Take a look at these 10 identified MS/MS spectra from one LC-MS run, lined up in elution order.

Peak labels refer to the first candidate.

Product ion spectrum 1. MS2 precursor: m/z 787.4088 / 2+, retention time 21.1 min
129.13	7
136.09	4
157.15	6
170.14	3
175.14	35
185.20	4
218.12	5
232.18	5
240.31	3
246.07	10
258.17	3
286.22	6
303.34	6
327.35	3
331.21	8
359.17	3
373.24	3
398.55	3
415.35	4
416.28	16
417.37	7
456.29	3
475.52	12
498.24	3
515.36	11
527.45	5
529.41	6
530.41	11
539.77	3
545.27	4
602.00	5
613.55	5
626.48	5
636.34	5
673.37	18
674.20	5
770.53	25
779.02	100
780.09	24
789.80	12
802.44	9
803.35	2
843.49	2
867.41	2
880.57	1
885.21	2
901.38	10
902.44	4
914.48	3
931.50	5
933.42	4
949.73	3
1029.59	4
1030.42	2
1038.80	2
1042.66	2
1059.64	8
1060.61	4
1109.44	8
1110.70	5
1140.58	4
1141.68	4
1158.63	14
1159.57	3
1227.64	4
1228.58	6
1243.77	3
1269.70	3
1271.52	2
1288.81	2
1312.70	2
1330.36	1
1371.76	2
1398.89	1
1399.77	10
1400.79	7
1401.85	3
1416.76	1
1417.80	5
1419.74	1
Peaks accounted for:
- y1 +R, 175.14
- y2 +Q, 303.34
- y3 +L, 416.28
- y4 +E, 545.27
- y5 +K, 673.37
- y6 +E, 802.44
- y7 +E, 931.50
- y8 +Q, 1059.64
- y8(2+), 530.41
- b2 +NM, 246.07
- b3 +L, 359.17
- b4 +R, 515.36
- b7 +QEE, 901.38
- b8 +K, 1029.59
- b9 +E, 1158.63
- b10 +L, 1271.52
- b11 +Q, 1399.77
- y1-H2O, 157.15
- y2-NH3, 286.22
- y4-H2O, 527.45
- y7-NH3, 914.48
- y8-NH3, 1042.66
- b4-NH3, 498.24
- b5-NH3, 626.48
- b9-H2O, 1140.58
- b9-NH3, 1141.68
- a2, 218.12
- a3, 331.21
- y5 iso1, 674.20
- y6 iso1, 803.35
- b7 iso1, 902.44
- b8 iso1, 1030.42
- y8 iso1, 1060.61
- b9 iso1, 1159.57
- b11 iso1, 1400.79
Ranked matches:
1) NMLRQEEKELQR 99%
Molecular formula: C64H112N22O22S
Calculated monoisotopic mass: 1572.8042 Da
Cleavages seen: 10 of 11

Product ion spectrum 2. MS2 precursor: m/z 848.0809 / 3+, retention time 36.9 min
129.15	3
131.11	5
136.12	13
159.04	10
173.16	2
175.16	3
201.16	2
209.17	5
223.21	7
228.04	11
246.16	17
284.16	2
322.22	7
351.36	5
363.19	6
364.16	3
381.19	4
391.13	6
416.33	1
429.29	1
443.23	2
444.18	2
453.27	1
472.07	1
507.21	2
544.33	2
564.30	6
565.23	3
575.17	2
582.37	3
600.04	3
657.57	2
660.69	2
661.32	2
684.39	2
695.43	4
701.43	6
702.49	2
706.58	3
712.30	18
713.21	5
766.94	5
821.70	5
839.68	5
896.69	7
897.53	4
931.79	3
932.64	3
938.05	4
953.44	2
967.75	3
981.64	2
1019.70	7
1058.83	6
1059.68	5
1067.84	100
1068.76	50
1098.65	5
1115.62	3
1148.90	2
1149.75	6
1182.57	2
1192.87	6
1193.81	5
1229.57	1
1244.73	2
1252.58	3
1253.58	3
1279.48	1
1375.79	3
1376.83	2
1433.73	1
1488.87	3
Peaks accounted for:
- y1 +R, 175.16
- y5, 564.30
- y6 +H, 701.43
- y6(2+), 351.36
- y17(2+), 896.69
- y19(2+) +AA, 967.75
- y21(2+) +PC, 1067.84
- y23(2+) +SY, 1192.87
- b2 +SA, 159.04
- b3 +S, 246.16
- b13, 1229.57
- b3-H2O, 228.04
- b4-H2O, 391.13
- a2, 131.11
- y21(3+) or y14-H2O(2+), 712.30
- immonium Y, 136.12
- y5 iso1, 565.23
- y6 iso1, 702.49
Ranked matches:
1) SASYPCAAPRPGAPETTALHGGFQR 90%

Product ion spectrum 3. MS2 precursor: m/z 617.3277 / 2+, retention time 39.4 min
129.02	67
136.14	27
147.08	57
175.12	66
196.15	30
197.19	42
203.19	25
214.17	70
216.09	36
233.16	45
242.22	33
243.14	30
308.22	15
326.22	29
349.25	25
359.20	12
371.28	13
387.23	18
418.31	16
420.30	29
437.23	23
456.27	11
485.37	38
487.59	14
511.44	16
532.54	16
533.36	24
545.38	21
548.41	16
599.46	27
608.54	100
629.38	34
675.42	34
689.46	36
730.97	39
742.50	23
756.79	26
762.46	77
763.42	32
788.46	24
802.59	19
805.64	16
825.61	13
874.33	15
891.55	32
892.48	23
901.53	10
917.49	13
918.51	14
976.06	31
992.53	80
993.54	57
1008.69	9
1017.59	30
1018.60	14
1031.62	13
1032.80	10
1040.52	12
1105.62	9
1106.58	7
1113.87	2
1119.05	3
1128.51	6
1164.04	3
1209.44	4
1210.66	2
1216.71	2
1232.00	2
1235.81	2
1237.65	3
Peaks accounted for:
- y1 +K, 147.08
- y3 +CV, 349.25
- y4 +A, 420.30
- y5 +I, 533.36
- y7 +AA, 675.42
- y8 +S, 762.46
- y9 +E, 891.55
- y10 +T, 992.53
- y11 +L, 1105.62
- b2 +QL, 242.22
- b3-NH3, 326.22
- a2, 214.17
- precursor-H2O(2+), 608.54
- y8 iso1, 763.42
- y9 iso1, 892.48
- y10 iso1, 993.54
- y11 iso1, 1106.58
Ranked matches:
1) QLTESAAIACVK 90%

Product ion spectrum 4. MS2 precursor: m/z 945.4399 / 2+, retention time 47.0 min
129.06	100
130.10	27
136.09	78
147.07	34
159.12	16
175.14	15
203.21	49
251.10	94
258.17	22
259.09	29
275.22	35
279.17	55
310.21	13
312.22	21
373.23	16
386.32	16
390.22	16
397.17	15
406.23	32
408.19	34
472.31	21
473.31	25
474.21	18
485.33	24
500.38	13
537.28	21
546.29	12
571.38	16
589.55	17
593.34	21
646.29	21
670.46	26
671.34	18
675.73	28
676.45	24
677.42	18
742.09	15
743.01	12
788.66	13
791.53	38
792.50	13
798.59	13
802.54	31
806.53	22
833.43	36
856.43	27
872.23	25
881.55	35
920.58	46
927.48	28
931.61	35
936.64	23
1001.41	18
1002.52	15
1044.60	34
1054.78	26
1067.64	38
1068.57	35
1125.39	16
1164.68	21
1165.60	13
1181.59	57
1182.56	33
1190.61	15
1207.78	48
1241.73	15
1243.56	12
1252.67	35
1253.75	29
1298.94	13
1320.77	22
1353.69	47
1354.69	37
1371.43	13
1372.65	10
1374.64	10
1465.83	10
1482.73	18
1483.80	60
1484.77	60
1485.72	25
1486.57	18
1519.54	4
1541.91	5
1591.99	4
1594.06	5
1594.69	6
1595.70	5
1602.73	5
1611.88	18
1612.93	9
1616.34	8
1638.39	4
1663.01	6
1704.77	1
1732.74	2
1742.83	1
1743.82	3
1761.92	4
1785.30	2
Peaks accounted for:
- y1 +K, 147.07
- y2 +K, 275.22
- y3 +M, 406.23
- y7, 791.53
- y8 +E, 920.58
- y9 +F, 1067.64
- y10 +N, 1181.59
- y11 +A, 1252.67
- y12 +T, 1353.69
- y13 +E, 1482.73
- y13(2+), 742.09
- y14 +E, 1611.88
- y14(2+), 806.53
- y15 +M, 1742.83
- b2 +FM, 279.17
- b3 +E, 408.19
- b4 +E, 537.28
- b15, 1743.82
- y1-H2O, 129.06
- y2-NH3, 258.17
- y14-NH3, 1594.69
- b3-H2O, 390.22
- a2, 251.10
- precursor-H2O(2+), 936.64
- y7 iso1, 792.50
- y10 iso1, 1182.56
- y11 iso1, 1253.75
- y12 iso1, 1354.69
- y14-NH3 iso1, 1595.70
- y14 iso1, 1612.93
Ranked matches:
1) FMEETANFESNAIMKK 99%
Molecular formula: C82H128N20O27S2
Calculated monoisotopic mass: 1888.8699 Da
Cleavages seen: 12 of 15

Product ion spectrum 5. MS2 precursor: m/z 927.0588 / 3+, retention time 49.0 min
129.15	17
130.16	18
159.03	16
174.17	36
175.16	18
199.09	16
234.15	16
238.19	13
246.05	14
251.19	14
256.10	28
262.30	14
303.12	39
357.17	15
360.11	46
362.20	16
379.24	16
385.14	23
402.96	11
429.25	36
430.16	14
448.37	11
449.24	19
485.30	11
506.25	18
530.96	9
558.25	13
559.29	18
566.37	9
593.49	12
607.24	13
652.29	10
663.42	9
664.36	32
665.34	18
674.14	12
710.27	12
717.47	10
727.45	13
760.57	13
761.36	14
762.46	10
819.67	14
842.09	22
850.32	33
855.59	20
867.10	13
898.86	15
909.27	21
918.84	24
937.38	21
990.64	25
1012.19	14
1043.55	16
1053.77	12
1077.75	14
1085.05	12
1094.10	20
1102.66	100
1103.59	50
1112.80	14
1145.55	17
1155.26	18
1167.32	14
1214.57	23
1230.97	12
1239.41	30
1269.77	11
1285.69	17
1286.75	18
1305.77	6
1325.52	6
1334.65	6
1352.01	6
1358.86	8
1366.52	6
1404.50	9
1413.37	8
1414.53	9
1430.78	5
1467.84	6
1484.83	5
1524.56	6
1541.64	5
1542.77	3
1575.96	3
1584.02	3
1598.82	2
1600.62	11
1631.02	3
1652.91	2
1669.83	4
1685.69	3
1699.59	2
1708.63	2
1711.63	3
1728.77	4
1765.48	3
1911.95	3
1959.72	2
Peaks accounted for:
- y3 +TNK, 362.20
- y4 +S, 449.24
- y5 +G, 506.25
- y6 +T, 607.24
- y7 +G, 664.36
- y8 +W, 850.32
- y9 +S, 937.38
- y12 +SCS, 1214.57
- y13 +A, 1285.69
- y14 +E, 1414.53
- y16 +GE, 1600.62
- y17 +Q, 1728.77
- y21(2+), 1053.77
- y22(2+) +P, 1102.66
- y23(2+) +E, 1167.32
- y25(2+) +GS, 1239.41
- b1 +[+42.0106]-M, 174.17
- b2 +E, 303.12
- b3 +G, 360.11
- y1-H2O, 129.15
- y1-NH3, 130.16
- y17-NH3, 1711.63
- b5-H2O, 558.25
- immonium W, 159.03
- y7 iso1, 665.34
- y13 iso1, 1286.75
Ranked matches:
1) [+42.0106]-MEGSEPVAAHQGEEASCSSWGTGSTNK 90%

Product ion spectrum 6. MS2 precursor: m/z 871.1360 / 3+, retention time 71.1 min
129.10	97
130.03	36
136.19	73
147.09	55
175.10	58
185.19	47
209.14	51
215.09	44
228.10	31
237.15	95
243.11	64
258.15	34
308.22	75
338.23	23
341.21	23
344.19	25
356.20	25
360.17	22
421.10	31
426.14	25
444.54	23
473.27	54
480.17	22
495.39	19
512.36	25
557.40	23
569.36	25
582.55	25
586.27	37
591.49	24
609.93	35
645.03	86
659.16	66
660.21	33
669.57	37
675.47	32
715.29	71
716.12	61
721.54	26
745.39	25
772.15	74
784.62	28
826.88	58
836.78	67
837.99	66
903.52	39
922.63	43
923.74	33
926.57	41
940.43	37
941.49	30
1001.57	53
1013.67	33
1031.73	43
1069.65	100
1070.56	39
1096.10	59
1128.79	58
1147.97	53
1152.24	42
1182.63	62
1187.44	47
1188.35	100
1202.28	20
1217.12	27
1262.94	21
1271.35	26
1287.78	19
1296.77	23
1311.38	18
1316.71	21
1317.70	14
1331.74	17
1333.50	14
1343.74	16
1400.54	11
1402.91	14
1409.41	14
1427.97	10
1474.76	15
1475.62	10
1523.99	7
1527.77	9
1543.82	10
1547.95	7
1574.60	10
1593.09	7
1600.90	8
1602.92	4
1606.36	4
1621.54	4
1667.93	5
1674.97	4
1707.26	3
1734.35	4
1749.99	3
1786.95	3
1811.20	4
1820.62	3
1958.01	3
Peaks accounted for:
- y1 +R, 175.10
- y4 +PNS, 473.27
- y4(2+), 237.15
- y8, 940.43
- y10 +LE, 1182.63
- y13(2+) +GHL, 745.39
- y19(2+), 1128.79
- b2 +IE, 243.11
- b3 +I, 356.20
- b11, 1316.71
- b11(2+), 659.16
- b13(2+) +LL, 772.15
- b14(2+) +E, 836.78
- b17(2+) +VCQ, 1001.57
- b3-H2O, 338.23
- a2, 215.09
- b12(2+) or y18(3+), 715.29
- b11 iso1, 1317.70
Ranked matches:
1) IEILWRPLTGHLLEVCQHPNSR 90%

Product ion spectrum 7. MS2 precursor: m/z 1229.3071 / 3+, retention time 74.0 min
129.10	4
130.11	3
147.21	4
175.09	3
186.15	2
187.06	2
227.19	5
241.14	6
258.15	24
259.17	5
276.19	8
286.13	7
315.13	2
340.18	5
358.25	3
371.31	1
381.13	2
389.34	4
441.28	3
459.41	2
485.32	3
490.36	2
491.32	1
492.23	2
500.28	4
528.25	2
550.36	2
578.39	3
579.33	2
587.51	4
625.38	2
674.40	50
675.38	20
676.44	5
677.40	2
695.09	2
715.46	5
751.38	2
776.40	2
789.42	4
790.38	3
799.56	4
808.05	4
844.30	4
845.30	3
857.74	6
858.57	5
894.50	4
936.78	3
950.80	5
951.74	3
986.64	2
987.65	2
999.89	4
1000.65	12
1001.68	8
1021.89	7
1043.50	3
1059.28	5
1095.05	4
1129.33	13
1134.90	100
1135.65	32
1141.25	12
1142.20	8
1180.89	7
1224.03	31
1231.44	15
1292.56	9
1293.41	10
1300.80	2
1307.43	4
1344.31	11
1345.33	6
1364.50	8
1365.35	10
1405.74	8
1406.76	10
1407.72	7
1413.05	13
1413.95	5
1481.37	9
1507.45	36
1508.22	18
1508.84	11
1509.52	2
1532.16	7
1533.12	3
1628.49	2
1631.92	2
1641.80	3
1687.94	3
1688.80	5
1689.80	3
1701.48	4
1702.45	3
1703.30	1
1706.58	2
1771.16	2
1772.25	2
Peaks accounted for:
- y1 +K, 147.21
- y2 +E, 276.19
- y3 +I, 389.34
- y4 +T, 490.36
- y6 +PS, 674.40
- y7 +D, 789.42
- y10(2+) +LRD, 587.51
- y15, 1687.94
- y20(2+), 1129.33
- y23(2+) +PKT, 1292.56
- b2 +WV, 286.13
- b5 +PEI, 625.38
- y1-H2O, 129.10
- y9-NH3, 1043.50
- b13-H2O, 1508.84
- a2 or y2-H2O, 258.15
- y6 iso1, 675.38
Ranked matches:
1) WVPEITHHCPKTPFLLVGTQIDLRDDPSTIEK 90%

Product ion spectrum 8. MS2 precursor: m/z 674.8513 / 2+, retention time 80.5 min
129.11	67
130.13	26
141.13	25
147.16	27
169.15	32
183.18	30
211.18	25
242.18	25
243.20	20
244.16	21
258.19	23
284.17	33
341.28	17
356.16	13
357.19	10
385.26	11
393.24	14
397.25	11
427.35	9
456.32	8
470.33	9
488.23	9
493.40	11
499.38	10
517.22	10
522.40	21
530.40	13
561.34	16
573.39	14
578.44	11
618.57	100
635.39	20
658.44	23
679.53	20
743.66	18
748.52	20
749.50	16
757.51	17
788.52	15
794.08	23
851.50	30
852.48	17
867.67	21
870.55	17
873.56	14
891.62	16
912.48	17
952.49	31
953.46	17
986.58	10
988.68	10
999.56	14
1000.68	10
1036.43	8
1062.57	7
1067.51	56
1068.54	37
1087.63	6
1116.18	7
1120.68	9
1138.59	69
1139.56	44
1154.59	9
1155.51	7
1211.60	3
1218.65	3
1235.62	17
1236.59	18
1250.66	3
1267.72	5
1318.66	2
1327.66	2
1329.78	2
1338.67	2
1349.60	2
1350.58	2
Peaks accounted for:
- y3 +FAR, 393.24
- y4 +E, 522.40
- y5 +L, 635.39
- y6 +L, 748.52
- y7 +C, 851.50
- y8 +T, 952.49
- y9 +D, 1067.51
- y10 +A, 1138.59
- y11 +P, 1235.62
- y11(2+), 618.57
- b2 +LP, 211.18
- b4 +AD, 397.25
- y11-NH3, 1218.65
- a2, 183.18
- a5, 470.33
- y7 iso1, 852.48
- y8 iso1, 953.46
- y9 iso1, 1068.54
- y10 iso1, 1139.56
Ranked matches:
1) LPADTCLLEFAR 90%

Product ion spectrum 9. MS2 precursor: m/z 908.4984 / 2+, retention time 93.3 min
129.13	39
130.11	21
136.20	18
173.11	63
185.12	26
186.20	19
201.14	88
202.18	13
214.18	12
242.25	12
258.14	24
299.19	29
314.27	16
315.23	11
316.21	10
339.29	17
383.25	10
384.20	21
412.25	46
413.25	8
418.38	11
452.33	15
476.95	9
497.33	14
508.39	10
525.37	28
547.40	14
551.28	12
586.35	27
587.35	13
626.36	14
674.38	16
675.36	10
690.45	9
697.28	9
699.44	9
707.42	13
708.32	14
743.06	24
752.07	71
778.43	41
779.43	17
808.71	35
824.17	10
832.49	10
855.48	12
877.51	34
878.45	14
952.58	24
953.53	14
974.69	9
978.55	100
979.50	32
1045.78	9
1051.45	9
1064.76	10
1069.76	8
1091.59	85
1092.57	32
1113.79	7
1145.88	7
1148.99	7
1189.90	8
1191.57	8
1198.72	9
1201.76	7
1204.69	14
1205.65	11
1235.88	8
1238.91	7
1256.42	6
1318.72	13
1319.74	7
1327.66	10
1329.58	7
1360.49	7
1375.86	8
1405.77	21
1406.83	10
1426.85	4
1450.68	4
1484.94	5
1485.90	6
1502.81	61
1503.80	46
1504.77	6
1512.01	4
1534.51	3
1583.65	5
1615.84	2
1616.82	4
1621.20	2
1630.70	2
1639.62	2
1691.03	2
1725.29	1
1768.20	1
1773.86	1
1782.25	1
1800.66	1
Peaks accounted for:
- y4, 418.38
- y5 +E, 547.40
- y6 +Q, 675.36
- y7 +C, 778.43
- y8 +V, 877.51
- y9 +T, 978.55
- y10 +L, 1091.59
- y11 +L, 1204.69
- y12 +N, 1318.72
- y13 +S, 1405.77
- y14 +P, 1502.81
- y14(2+), 752.07
- y15 +L, 1615.84
- y15(2+), 808.71
- b2 +SI, 201.14
- b3 +L, 314.27
- y1-H2O, 129.13
- y2-H2O, 242.25
- y14-H2O, 1484.94
- y14-NH3, 1485.90
- y14-H2O(2+), 743.06
- b7-H2O, 707.42
- b7-NH3, 708.32
- a2, 173.11
- a4, 383.25
- a11, 1113.79
- y7 iso1, 779.43
- y8 iso1, 878.45
- y9 iso1, 979.50
- y10 iso1, 1092.57
- y11 iso1, 1205.65
- y12 iso1, 1319.74
- y13 iso1, 1406.83
- y14 iso1, 1503.80
Ranked matches:
1) SILPSNLLTVCQEGTLK 90%

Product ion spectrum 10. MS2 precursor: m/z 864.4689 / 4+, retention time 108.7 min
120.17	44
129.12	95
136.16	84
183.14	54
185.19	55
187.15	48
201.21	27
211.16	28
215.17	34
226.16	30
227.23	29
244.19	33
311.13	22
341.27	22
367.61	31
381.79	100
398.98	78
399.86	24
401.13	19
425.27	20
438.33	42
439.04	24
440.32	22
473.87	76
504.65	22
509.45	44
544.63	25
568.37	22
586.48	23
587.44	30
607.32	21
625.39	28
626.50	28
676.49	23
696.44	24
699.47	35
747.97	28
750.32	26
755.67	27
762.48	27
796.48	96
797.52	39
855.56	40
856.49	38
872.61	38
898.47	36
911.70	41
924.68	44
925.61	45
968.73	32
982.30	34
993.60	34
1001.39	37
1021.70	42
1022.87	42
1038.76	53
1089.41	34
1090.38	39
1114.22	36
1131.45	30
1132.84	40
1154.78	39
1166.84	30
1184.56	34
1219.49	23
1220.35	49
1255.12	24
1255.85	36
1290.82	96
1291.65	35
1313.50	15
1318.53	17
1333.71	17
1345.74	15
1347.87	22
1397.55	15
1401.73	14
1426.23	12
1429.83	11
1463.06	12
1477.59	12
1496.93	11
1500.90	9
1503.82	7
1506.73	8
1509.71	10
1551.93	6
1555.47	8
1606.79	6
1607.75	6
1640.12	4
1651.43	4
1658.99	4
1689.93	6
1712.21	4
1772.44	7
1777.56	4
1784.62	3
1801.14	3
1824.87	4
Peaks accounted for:
- y16(2+), 924.68
- y18(2+) +DL, 1038.76
- y19(2+) +T, 1089.41
- y20(2+) +S, 1132.84
- y21(2+) +C, 1184.56
- y22(2+) +A, 1219.49
- y23(2+) +A, 1255.12
- y24(2+) +A, 1290.82
- y28(2+), 1500.90
- b6, 568.37
- b7 +G, 625.39
- b8 +H, 762.48
- b8(2+), 381.79
- b10(2+) +LA, 473.87
- b11(2+) +A, 509.45
- b16(2+), 747.97
- b21(3+), 699.47
- y3-H2O, 311.13
- b2-NH3, 211.16
- b7-H2O, 607.32
- a1, 129.12
- b9(2+) or b5-NH3, 438.33
- y10(2+) or b13-H2O(2+), 587.44
- y20(3+) or b23-H2O(3+), 755.67
- b29-H2O(2+) or b29-NH3(2+), 1506.73
- immonium F, 120.17
Ranked matches:
1) RAVGALGHLAAACSTDLFVELADHLLDRLPGPR 90%

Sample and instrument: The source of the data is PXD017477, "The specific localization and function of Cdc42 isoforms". Sample species: Homo sapiens. The study asks whether the two splice isoforms of CDC42, the ubiquitous (CDC42u) and the brain isoform (CDC42b), bind different partners. GFP-tagged constitutively active forms of each isoform, and a GFP-only control, were expressed in HEK cells and pulled down with GFP-Trap beads. Co-precipitated proteins were identified by LC-MS/MS with 4 replicates per condition. Protease used: trypsin. Fragmentation by HCD; spectra measured on Orbitrap Fusion. Expect fragment mass errors of up to 0.5 m/z.